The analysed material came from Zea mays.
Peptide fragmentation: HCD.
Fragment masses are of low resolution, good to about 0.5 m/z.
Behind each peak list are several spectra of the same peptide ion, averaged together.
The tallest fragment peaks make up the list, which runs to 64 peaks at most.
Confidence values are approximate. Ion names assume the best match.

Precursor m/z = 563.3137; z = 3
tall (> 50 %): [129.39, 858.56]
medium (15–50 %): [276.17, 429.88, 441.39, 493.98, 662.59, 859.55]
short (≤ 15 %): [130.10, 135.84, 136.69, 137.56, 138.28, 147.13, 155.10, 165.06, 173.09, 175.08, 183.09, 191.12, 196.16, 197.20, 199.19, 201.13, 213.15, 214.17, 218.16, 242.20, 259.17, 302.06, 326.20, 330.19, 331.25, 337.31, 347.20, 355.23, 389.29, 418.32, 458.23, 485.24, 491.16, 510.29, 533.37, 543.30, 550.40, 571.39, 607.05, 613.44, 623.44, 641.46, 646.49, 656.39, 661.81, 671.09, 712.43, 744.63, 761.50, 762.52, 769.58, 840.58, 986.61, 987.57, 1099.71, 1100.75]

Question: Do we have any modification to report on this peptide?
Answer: Negative.

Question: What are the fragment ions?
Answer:
147.13  y1 +K
218.16  y2 +A
418.32  y4 +SL
533.37  y5 +D
646.49  y6 +L
761.50  y7 +D
858.56  y8 +P
429.88  y8++
986.61  y9 +K
493.98  y9++
1099.71  y10 +I
550.40  y10++
607.05  y11++ +I
671.09  y12++ +Q
744.63  y13++ +F
201.13  b2 +EA
130.10  y1-NH3
183.09  b2-H2O
330.19  b3-H2O
458.23  b4-H2O
571.39  b5-H2O
173.09  a2
859.55  y8 iso1
987.57  y9 iso1
1100.75  y10 iso1

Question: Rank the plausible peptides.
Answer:
  EAFQIIKPDLDSLAK - confident, 99%